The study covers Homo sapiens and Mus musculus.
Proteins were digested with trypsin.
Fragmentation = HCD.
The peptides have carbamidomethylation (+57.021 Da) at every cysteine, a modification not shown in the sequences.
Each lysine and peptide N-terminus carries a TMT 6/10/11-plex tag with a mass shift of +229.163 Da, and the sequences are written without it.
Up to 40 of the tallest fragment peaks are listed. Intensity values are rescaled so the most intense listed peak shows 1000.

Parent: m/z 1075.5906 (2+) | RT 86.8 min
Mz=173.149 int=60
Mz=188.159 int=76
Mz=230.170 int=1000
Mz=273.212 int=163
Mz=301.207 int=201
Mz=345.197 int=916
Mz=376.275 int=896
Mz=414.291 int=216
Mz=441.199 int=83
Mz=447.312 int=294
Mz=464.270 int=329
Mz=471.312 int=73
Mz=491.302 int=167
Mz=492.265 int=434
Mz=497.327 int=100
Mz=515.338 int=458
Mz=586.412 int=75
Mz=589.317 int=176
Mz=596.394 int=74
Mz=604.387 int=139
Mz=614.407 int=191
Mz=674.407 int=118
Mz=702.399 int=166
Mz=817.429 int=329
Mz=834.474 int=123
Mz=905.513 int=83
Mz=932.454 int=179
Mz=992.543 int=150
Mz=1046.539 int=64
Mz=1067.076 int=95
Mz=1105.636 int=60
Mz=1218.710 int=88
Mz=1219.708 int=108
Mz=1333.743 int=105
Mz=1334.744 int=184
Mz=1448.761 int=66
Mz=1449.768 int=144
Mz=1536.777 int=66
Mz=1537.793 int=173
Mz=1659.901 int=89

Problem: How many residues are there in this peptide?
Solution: The peptide is 15 residues long.

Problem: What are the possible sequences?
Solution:
* DFPLN(deam)DLLSATELDK 99%

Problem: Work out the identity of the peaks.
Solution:
tag ion: 230.170
b1: 345.197
y1: 376.275
int. PLN(deam)D: 441.199
a2: 464.270
y2: 491.302
b2: 492.265
b3: 589.317
y3: 604.387
a4: 674.407
b4: 702.399
b5: 817.429
y5: 834.474
y6: 905.513
b6: 932.454
y7: 992.543
precursor-NH3++: 1067.076
y8: 1105.636
y9: 1218.710
y9 iso1: 1219.708
y10: 1333.743
y11: 1448.761

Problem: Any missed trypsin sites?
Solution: No missed cleavages.

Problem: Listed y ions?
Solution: y1, y2, y3, y5, y6, y7, y8, y9, y10 and y11.